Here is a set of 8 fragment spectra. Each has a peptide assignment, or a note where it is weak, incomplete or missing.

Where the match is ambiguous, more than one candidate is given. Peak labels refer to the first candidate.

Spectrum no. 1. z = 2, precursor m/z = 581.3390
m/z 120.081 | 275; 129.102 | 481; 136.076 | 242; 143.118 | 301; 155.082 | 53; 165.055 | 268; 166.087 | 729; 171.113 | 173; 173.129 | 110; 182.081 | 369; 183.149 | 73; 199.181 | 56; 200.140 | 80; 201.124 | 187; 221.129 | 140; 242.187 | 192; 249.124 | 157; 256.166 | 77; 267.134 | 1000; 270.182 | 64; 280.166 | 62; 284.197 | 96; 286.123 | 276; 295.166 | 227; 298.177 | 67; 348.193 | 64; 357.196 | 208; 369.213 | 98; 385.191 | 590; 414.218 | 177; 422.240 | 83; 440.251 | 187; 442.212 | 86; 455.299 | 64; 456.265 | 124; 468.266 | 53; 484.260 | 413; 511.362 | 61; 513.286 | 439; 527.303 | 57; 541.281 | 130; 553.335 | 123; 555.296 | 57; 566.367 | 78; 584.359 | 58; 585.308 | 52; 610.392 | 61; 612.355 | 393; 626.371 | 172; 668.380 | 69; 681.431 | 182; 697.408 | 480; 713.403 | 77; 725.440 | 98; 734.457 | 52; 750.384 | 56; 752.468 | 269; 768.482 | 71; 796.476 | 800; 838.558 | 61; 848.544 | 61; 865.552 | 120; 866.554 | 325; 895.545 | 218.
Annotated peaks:
ion	m/z
y1 +F	166.09
y2 +T	267.13
y7	750.38
b2 +GI	171.11
b3 +I	284.20
b6 +KPG	566.37
b7 +M	697.41
b8 +V	796.48
b9 +V	895.55
y2-18	249.12
y3-18	348.19
a2	143.12
a8	768.48
internal PGM	286.12
internal PGMV	385.19
internal KPGM	414.22
internal PGMVV	484.26
internal PGMVVT	585.31
immonium F	120.08
Match: GIIKPGMVVTF (99%)

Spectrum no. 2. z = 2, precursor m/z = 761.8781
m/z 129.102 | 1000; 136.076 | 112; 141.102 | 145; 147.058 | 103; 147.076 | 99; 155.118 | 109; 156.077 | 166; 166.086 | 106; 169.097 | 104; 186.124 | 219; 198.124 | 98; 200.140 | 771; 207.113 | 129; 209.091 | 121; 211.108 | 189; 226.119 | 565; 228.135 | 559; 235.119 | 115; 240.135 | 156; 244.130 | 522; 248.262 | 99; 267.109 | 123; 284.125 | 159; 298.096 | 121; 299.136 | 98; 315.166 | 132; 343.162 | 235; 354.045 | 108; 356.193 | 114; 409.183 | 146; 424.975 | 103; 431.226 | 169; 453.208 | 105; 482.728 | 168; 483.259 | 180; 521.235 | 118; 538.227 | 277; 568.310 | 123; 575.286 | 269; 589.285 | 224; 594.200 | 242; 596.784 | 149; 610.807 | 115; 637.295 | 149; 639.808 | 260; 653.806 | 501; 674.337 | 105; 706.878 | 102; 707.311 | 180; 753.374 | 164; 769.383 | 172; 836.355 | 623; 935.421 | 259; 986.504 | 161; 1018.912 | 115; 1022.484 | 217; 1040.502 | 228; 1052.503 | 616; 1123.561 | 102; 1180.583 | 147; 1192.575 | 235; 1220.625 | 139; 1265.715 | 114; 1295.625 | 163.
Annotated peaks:
ion	m/z
y4	483.26
y10	1052.50
y12 +DK	1295.63
b2 +NL	228.14
b3 +D	343.16
b5 +KP	568.31
b7 +SN	769.38
b10 +PSS	1040.50
b11(2+) +H	589.29
b12(2+) +E	653.81
y12-17(2+)	639.81
b2-17	211.11
b10-18	1022.48
a2	200.14
a3	315.17
parent-17(2+)	753.37
internal PSN	299.14
internal PSSH	409.18
internal SHEV	453.21
internal PSSHE	538.23
internal PSSHEV	637.30
Match: NLDKPSNPSSHEVV (99%)

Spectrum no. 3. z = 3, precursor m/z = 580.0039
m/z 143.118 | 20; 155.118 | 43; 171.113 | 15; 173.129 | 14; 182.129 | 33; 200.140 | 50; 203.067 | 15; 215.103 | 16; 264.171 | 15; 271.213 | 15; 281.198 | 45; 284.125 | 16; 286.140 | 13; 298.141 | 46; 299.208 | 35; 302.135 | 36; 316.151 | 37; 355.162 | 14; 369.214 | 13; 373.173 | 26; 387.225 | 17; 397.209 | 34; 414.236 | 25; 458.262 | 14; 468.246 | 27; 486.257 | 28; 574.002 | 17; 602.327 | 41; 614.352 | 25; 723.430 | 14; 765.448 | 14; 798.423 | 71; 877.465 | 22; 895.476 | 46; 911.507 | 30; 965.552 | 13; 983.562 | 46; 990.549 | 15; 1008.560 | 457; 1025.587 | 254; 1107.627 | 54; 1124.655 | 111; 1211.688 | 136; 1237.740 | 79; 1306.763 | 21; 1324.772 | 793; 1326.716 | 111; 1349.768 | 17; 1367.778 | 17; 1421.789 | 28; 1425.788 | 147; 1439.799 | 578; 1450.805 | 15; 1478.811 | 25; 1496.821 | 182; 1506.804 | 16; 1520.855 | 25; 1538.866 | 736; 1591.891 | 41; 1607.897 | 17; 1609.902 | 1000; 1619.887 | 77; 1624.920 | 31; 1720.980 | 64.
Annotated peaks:
ion	m/z
y5	602.33
y9	1025.59
y10 +V	1124.66
y11 +L	1237.74
y12 +S	1324.77
y13 +D	1439.80
y14 +V	1538.87
y15 +A	1609.90
b2 +KA	200.14
b3 +V	299.21
b4 +D	414.24
b6 +SL	614.35
y7-17	798.42
y8-17	911.51
y9-17	1008.56
y10-17	1107.63
y12-18	1306.76
y13-18	1421.79
y14-18	1520.86
y15-18	1591.89
b2-18	182.13
b3-18	281.20
b4-17	397.21
a3	271.21
parent-18(3+)	574.00
internal AV-28	143.12
internal AV	171.11
internal DS	203.07
internal VD	215.10
internal VDS-18	284.13
internal AVD	286.14
internal DSL-18	298.14
internal VDS	302.14
internal DSL	316.15
internal AVDS	373.17
Match: KAVDSLVPIGRGQREL (99%)

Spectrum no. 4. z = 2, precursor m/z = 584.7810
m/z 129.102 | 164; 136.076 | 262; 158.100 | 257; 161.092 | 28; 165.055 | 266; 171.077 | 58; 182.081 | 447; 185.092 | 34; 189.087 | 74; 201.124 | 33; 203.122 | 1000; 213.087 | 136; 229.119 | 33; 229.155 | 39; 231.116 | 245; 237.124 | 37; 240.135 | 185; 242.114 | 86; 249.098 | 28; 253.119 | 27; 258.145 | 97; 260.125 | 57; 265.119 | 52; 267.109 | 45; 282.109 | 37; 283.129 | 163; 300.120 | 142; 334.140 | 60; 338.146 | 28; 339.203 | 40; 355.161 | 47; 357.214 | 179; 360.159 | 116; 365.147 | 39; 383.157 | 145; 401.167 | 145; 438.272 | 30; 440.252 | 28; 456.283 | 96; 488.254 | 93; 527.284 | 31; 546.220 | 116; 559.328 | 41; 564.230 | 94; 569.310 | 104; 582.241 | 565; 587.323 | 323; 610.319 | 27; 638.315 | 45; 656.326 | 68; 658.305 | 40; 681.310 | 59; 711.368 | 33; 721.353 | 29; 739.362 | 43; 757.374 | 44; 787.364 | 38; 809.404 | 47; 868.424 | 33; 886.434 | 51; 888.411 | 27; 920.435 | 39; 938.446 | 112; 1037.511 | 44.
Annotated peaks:
ion	m/z
y1 +Y	182.08
y2 +T	283.13
y5 +PDS	582.24
y6 +V	681.31
y7 +K	809.40
y8 +E	938.45
y9 +V	1037.51
b2 +MV	231.12
b3 +E	360.16
b4 +K	488.25
b5 +V	587.32
b8 +PDS	886.43
y2-18	265.12
y5-18	564.23
y8-18	920.44
b5-18	569.31
b8-18	868.42
a2	203.12
a5	559.33
internal ST-28	161.09
internal ST-18	171.08
internal PD-28	185.09
internal ST	189.09
internal VE-28	201.12
internal PD	213.09
internal VE	229.12
internal EK-18	240.14
internal EK	258.15
internal PDS-18	282.11
internal PDS	300.12
internal VEK-18	339.20
internal VEK	357.21
internal PDST	401.17
internal KVPD	440.25
internal VEKV	456.28
immonium Y	136.08
Match: MVEKVPDSTY (99%)

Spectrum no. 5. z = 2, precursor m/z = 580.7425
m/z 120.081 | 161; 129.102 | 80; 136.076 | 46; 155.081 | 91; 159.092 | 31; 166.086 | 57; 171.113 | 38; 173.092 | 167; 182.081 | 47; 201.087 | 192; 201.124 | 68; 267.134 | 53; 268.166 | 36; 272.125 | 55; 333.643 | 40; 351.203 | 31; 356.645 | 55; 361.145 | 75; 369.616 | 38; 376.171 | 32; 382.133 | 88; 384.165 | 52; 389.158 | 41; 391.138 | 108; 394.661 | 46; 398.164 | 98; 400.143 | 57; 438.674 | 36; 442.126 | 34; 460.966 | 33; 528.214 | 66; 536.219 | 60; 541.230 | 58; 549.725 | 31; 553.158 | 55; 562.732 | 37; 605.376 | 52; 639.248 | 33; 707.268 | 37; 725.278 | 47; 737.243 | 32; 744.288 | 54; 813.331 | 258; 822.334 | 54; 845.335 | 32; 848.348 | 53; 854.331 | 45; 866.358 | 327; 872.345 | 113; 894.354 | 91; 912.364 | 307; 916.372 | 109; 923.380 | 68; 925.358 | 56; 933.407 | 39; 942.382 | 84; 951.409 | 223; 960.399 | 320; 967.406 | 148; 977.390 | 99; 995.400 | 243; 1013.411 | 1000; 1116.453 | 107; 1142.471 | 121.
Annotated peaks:
ion	m/z
y1 +F	166.09
y2 +T	267.13
y9	960.40
b2 +AE	201.09
b3 +A	272.13
b9	894.35
b10 +T	995.40
y9-18	942.38
b10-18	977.39
a2	173.09
a9	866.36
a10	967.41
internal PGI	268.17
immonium F	120.08
Match: AEATSEPGITF with a calcium ion in place of two protons (+37.947 Da) (unlocalised) (40%); or something else (60%)

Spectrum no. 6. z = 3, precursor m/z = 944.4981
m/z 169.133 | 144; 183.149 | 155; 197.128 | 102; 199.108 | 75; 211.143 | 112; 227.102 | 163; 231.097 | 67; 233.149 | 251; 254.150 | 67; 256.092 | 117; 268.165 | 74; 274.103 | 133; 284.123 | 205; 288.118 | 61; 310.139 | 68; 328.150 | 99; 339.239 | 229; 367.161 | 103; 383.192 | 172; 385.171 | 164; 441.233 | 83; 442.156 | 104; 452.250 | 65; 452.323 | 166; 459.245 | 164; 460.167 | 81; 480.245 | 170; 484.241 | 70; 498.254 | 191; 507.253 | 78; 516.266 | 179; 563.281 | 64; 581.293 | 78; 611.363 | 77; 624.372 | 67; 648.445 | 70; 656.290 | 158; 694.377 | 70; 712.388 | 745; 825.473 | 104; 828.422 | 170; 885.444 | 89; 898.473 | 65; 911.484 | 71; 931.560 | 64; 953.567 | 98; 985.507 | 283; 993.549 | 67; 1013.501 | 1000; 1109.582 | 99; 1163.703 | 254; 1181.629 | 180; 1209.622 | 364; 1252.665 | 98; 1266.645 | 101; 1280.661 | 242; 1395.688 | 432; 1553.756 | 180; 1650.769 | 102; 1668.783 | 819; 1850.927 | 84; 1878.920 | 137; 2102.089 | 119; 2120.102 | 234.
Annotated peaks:
ion	m/z
y2 +TL	233.15
y4 +PE	459.25
y5 +G	516.27
y7 +PV	712.39
y8 +I	825.47
y9 +K	953.57
y11 +PI	1163.70
b3 +DGT	274.10
b5 +EG	460.17
b8 +LVR	828.42
b9 +G	885.44
b10 +Q	1013.50
b10(2+)	507.25
b12 +PV	1209.62
b13 +A	1280.66
b14 +D	1395.69
b16 +TG	1553.76
b17 +D	1668.78
b19 +PI	1878.92
b21 +KI	2120.10
y4-18	441.23
y5-18	498.25
y7-18	694.38
b3-18	256.09
b5-18	442.16
b17-18	1650.77
b21-18	2102.09
a10	985.51
a12	1181.63
a13	1252.67
a19	1850.93
internal PV-28	169.13
internal PI-28	183.15
internal PV	197.13
internal PE-28	199.11
internal PI	211.14
internal PE	227.10
internal TE	231.10
internal PVG	254.15
internal PVA	268.17
internal GPE	284.12
internal GTE	288.12
internal PET-18	310.14
internal PET	328.15
internal PIK	339.24
internal PVAD	383.19
internal GPET	385.17
internal PIKI	452.32
internal PVGPE	480.25
internal PVADT	484.24
internal PVGPET	581.29
internal PIKIPV	648.45
Match: DGTEGLVRGQPVADTGDPIKIPVGPETL (99%)

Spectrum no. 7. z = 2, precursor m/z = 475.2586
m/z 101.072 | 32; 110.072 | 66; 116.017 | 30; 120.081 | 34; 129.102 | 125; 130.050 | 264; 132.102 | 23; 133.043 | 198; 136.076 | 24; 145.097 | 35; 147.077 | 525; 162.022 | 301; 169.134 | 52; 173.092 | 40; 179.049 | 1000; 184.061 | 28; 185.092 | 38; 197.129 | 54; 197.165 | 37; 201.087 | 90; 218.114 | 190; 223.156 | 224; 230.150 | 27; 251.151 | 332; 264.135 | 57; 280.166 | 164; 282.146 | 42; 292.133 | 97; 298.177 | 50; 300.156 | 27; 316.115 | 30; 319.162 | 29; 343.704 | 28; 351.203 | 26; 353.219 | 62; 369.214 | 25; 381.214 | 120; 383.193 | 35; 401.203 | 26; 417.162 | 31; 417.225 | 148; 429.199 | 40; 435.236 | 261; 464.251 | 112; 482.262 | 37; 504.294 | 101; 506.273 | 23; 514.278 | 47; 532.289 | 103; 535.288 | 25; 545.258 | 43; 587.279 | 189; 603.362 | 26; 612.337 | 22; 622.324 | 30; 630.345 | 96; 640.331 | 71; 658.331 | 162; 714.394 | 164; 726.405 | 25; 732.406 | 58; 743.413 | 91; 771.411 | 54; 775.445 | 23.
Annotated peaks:
ion	m/z
y1 +Q	147.08
y2 +A	218.11
y3 +T	319.16
b2 +HL	251.15
b4 +PS	435.24
b5 +P	532.29
b7 +VT	732.41
y1-17	130.05
y2-17	201.09
y4-17	401.20
b4-18	417.23
b5-18	514.28
b7-18	714.39
a2	223.16
a5	504.29
internal PSP-18	264.14
internal LPS-18	280.17
internal PSP	282.15
internal LPS	298.18
internal PVTA	369.21
internal PSPV	381.21
internal PSPVT	482.26
immonium Q	101.07
immonium H	110.07
Match: HLPSPVTAQ (99%)

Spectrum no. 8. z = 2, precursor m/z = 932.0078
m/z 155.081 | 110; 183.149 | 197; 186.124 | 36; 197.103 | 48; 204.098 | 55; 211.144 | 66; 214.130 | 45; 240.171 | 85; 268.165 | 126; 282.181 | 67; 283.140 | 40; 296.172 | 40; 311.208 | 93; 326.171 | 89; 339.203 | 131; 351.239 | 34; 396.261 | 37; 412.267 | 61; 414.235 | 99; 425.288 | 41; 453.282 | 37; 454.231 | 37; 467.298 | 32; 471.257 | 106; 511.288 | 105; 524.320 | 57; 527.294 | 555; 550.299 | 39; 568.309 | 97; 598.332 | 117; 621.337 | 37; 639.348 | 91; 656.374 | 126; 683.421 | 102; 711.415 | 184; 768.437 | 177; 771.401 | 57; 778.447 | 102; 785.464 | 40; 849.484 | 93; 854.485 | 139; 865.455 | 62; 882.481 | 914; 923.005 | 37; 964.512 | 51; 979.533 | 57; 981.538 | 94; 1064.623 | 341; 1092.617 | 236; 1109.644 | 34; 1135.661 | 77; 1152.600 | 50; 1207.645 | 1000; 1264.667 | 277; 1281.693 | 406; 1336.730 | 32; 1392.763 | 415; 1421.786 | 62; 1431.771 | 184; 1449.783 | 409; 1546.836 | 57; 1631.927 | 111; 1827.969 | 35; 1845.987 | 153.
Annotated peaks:
ion	m/z
y2 +AN	204.10
y4 +PI	414.24
y5 +G	471.26
y7 +GK	656.37
y8 +D	771.40
y10 +PI	981.54
y12 +GN	1152.60
y14 +AL	1336.73
b2 +GR	214.13
b4 +VV	412.27
b5 +D	527.29
b6 +A	598.33
b7 +L	711.42
b8 +G	768.44
b9 +N	882.48
b10 +P	979.53
b11 +I	1092.62
b12 +D	1207.65
b13 +G	1264.67
b14 +K	1392.76
b15 +G	1449.78
b16 +P	1546.84
y5-17	454.23
y7-17	639.35
y10-17	964.51
b2-17	197.10
b3-17	296.17
b9-17	865.46
b15-18	1431.77
a7	683.42
a9	854.49
a11	1064.62
a15	1421.79
parent-18(2+)	923.01
internal GP	155.08
internal PI-28	183.15
internal GK	186.12
internal PI	211.14
internal GPI	268.17
internal PIA	282.18
internal PID	326.17
internal GPIA	339.20
internal KGPI	396.26
internal PIDGK	511.29
internal PIDGKG	568.31
Match: GRVVDALGNPIDGKGPIAN (99%)

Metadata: The sample was taken from Caenorhabditis elegans. The digest was prepared with chymotrypsin.